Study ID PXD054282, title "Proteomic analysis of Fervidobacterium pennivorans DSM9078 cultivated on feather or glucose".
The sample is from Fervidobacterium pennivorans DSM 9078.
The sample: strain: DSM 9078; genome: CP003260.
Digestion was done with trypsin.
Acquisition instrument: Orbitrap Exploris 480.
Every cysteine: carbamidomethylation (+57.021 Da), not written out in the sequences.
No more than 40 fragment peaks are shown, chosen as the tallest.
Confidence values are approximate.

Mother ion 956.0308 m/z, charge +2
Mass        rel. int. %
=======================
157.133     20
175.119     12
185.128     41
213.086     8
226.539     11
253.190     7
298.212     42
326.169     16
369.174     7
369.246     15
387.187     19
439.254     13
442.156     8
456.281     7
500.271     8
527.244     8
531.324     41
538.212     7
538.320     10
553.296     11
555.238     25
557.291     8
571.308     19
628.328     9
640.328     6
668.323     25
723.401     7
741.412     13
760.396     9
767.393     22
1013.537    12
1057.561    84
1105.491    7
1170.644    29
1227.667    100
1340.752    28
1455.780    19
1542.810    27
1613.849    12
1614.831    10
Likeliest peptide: AILASDLGLTPVNDGTVVR, 0.99
Modifications: none | Molecular formula: C83H143N23O28 | Calculated mass: 1910.0473 Da | Precursor error: -0.1 ppm | Intensity explained: 71% | Bond coverage: 11 of 18 | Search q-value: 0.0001 | Source protein: Ribosome-recycling factor (frr, H9U9N7) | Location: 80-98
Fragment assignments:
y12: 1227.667
y10: 1057.561
b3: 298.212
b2: 185.128
y5: 531.324
y11: 1170.644
y13: 1340.752
y15: 1542.810
a2: 157.133
b6: 571.308
y14: 1455.780
internal LASD: 387.187
b4: 369.246
b8: 741.412
y1: 175.119
y16: 1613.849
b6-H2O: 553.296
y7: 760.396
b8-H2O: 723.401
b5: 456.281